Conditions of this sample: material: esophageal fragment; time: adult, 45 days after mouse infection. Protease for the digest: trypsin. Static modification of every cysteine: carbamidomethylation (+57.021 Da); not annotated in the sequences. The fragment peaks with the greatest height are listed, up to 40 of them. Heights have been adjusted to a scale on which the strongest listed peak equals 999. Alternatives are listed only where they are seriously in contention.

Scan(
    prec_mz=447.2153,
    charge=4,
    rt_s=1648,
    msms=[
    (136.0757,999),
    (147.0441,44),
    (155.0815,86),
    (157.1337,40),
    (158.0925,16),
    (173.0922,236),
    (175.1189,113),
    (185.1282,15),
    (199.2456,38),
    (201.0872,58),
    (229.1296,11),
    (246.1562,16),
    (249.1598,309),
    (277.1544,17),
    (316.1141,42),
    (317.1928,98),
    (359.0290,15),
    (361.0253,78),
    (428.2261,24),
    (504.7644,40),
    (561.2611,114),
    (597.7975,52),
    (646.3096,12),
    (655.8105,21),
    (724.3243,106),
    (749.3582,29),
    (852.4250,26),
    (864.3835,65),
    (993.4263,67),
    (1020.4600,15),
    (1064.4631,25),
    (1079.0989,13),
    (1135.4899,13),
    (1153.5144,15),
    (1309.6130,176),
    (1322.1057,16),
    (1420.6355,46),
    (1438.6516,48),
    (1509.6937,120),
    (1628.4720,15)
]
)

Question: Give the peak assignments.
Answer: {"175.1189": "y1 +R", "246.1562": "y2 +A", "317.1928": "y3 +A", "561.2611": "y5 +DE", "724.3243": "y6 +Y", "852.4250": "y7 +K", "504.7644": "y8^2 +R", "597.7975": "y10^2 +AD", "1309.6130": "y11 +D", "1438.6516": "y12 +E", "1509.6937": "y13 +A", "277.1544": "b2 +YI", "158.0925": "y1-NH3", "229.1296": "y2-NH3", "428.2261": "y4-H2O", "646.3096": "y11-H2O^2", "1420.6355": "y12-H2O", "249.1598": "a2", "157.1337": "int(IA-CO)", "173.0922": "int(AE-CO)", "185.1282": "int(IA)", "201.0872": "int(AE)", "316.1141": "int(AED)", "136.0757": "imm(Y)"}

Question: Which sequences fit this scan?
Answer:
1) YIAEDADRKYDEAAR - near certain, 99%